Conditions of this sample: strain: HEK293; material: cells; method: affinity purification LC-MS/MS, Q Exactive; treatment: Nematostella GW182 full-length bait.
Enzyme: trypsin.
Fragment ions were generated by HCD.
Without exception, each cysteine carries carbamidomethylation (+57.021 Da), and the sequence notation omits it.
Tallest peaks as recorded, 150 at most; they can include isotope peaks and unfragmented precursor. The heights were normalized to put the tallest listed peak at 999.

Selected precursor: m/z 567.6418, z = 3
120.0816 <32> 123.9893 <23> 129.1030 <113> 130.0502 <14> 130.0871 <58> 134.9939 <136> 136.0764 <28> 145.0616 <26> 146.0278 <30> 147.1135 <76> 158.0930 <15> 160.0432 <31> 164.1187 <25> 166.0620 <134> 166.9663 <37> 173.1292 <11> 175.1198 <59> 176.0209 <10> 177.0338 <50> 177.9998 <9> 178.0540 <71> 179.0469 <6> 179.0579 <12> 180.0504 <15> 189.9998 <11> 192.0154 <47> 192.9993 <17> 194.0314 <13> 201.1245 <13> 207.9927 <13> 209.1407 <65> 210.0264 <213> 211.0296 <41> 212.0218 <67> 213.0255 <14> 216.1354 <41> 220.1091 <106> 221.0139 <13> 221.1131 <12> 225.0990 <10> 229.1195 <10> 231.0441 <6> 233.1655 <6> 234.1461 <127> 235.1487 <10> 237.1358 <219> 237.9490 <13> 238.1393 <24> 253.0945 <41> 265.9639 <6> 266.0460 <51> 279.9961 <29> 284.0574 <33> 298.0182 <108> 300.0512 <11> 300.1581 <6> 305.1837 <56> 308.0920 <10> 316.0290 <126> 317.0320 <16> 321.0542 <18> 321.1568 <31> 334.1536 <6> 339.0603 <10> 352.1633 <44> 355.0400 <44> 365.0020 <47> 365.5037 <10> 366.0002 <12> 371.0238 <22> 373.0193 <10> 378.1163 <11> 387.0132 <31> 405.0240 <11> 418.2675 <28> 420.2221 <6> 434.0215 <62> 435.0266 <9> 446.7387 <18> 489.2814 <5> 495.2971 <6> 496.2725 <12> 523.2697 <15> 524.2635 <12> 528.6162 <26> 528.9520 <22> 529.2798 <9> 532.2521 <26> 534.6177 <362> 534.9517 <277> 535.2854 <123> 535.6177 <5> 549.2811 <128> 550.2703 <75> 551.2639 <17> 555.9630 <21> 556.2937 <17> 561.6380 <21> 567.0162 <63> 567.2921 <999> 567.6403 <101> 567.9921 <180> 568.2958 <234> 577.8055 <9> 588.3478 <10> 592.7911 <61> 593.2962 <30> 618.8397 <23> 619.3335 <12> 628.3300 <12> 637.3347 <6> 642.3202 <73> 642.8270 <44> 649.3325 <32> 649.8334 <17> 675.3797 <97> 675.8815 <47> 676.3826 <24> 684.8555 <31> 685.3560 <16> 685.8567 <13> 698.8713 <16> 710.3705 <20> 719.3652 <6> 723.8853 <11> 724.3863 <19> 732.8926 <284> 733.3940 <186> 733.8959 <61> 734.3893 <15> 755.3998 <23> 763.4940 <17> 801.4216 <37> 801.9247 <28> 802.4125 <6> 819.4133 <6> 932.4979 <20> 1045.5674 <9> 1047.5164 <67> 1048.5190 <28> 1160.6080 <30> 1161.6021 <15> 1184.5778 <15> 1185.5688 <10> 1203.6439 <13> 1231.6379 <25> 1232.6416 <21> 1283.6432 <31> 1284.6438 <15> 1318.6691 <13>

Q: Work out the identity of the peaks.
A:
147.1135 → y(1)
234.1461 → y(2)
305.1837 → y(3)
418.2675 → y(4)
710.3705 → y(6)
618.8397 → y(11)^2
675.3797 → y(12)^2
732.8926 → y(13)^2
801.4216 → y(14)^2
534.6177 → y(14)^3
237.1358 → b(2)
352.1633 → b(3)
496.2725 → b(9)^2
577.8055 → b(10)^2
1283.6432 → b(11)
642.3202 → b(11)^2
698.8713 → b(12)^2
129.1030 → y(1)-H2O
130.0871 → y(1)-NH3
216.1354 → y(2)-H2O
201.1245 → y(4)-NH3^2
723.8853 → y(13)-H2O^2
334.1536 → b(3)-H2O
209.1407 → a(2)
561.6380 → precursor-H2O^3
567.6403 → precursor^3
300.1581 → internal DLA
136.0764 → imm(Y)
235.1487 → y(2)+i
238.1393 → b(2)+i
534.9517 → y(14)^3+i
535.2854 → y(14)^3+2i
535.6177 → y(14)^3+3i
642.8270 → b(11)^2+i
675.8815 → y(12)^2+i
676.3826 → y(12)^2+2i
724.3863 → y(13)-H2O^2+i
733.3940 → y(13)^2+i
733.8959 → y(13)^2+2i
801.9247 → y(14)^2+i
1284.6438 → b(11)+i

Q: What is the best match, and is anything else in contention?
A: VHDLALRADYEIASK (confidence 0.99)